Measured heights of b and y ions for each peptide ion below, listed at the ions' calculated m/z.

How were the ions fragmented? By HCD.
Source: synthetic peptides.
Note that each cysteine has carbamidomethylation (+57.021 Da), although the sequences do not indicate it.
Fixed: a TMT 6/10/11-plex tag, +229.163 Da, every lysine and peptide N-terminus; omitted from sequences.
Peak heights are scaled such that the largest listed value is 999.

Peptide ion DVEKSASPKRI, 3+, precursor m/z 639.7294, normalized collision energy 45
288.2030 60 y2
345.1971 999 b1
371.7605 40 y4^2
415.2765 30 y5^2
444.2656 220 b2
465.7867 60 b4^2
509.3027 110 b5^2
544.8212 90 b6^2
573.3082 310 b3
588.3373 120 b7^2
672.9400 120 y8^2
742.5137 90 y4
786.9955 190 y10^2
829.5457 80 y5
987.6149 90 y7
1175.6672 50 b7

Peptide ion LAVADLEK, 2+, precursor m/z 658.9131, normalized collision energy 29
343.2543 619 b1
376.2757 430 y1
414.2914 490 b2
505.3183 150 y2
513.3598 559 b3
584.3969 230 b4
618.4024 999 y3
699.4238 999 b5
733.4293 270 y4
804.4664 609 y5
812.5079 140 b6
903.5349 350 y6
941.5505 330 b7
974.5720 679 y7

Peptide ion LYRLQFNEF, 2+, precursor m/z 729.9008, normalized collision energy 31
166.0863 120 y1
295.1288 50 y2
343.2543 230 b1
388.2550 50 b4^2
409.1718 50 y3
452.2843 180 b5^2
506.3176 120 b2
525.8185 90 b6^2
556.2402 30 y4
582.8400 460 b7^2
647.3613 999 b8^2
662.4187 80 b3
775.5027 90 b4
903.5613 110 b5
953.4839 60 y7
1050.6298 70 b6
1116.5472 210 y8
1164.6727 100 b7
1293.7153 30 b8

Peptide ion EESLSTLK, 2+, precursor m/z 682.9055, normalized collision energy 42
359.2128 629 b1
376.2757 689 y1
488.2554 809 b2
489.3598 350 y2
575.2874 999 b3
590.4075 270 y3
677.4395 420 y4
688.3715 500 b4
775.4035 500 b5
790.5236 140 y5
876.4512 260 b6
877.5556 110 y6
989.5353 90 b7
1006.5982 130 y7

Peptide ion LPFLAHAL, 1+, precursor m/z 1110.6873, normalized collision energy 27
340.1979 130 y3
343.2543 290 b1
411.2350 50 y4
440.3070 20 b2
524.3191 40 y5
587.3754 190 b3
671.3875 10 y6
700.4595 500 b4
768.4403 999 y7
771.4966 829 b5
908.5555 659 b6
979.5927 549 b7

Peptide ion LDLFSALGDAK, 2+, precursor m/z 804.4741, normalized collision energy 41
343.2543 200 b1
376.2757 210 y1
447.3128 649 y2
458.2812 999 b2
562.3398 60 y3
571.3653 260 b3
619.3613 160 y4
718.4337 160 b4
732.4453 80 y5
803.4824 60 y6
805.4657 150 b5
876.5028 110 b6
890.5145 90 y7
989.5869 50 b7
1037.5829 40 y8
1046.6084 20 b8
1150.6670 30 y9
1161.6353 80 b9
1232.6724 10 b10
1265.6938 20 y10